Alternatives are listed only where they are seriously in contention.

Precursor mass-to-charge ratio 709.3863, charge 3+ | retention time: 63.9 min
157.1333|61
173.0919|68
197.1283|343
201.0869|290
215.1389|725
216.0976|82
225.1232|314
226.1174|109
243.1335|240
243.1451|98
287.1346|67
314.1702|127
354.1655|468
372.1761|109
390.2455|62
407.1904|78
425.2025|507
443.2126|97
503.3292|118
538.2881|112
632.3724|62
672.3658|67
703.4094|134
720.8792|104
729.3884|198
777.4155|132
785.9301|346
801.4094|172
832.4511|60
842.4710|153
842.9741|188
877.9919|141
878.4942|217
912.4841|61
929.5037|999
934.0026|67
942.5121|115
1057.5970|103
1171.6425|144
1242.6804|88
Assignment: ELEALLNTANKPEAEISRK [99%]
Formula: C91H156N26O32
Precursor mass error: -0.4 ppm
Intensity explained: 89%
Source protein: UTP--glucose-1-phosphate uridylyltransferase (LOC127355046, A0A8C4E224)
Measured neutral mass: 2125.137 Da
Stretches of unproven order: E1-L2, S17-K19
Marked peaks:
157.1333|61 ?
173.0919|68 internal-TA
197.1283|343 ?
201.0869|290 internal-EA
215.1389|725 a2
216.0976|82 internal-NT
225.1232|314 b2-H2O
226.1174|109 ?
243.1335|240 b2
243.1451|98 internal-NK
287.1346|67 internal-NTA
314.1702|127 internal-LEA
354.1655|468 b3-H2O
372.1761|109 b3
390.2455|62 y3
407.1904|78 ?
425.2025|507 b4-H2O
443.2126|97 b4
503.3292|118 y4
538.2881|112 b5-H2O
632.3724|62 y5
672.3658|67 y12++
703.4094|134 y6
720.8792|104 y13-NH3++
729.3884|198 y13++
777.4155|132 y14-NH3++
785.9301|346 y14++
801.4094|172 ?
832.4511|60 y7
842.4710|153 y15++
842.9741|188 y15++ isotope
877.9919|141 y16++
878.4942|217 y16++ isotope
912.4841|61 ?
929.5037|999 y8
934.0026|67 y17-NH3++
942.5121|115 y17++
1057.5970|103 y9
1171.6425|144 y10
1242.6804|88 y11

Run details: Organism: Dicentrarchus labrax. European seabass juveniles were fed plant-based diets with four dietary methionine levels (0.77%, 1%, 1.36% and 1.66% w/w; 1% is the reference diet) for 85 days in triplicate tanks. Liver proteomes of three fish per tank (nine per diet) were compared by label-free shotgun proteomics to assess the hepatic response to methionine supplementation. Recorded for this sample: material: liver; time: 85 days of feeding. Enzyme: trypsin. The measurements were made on Q Exactive.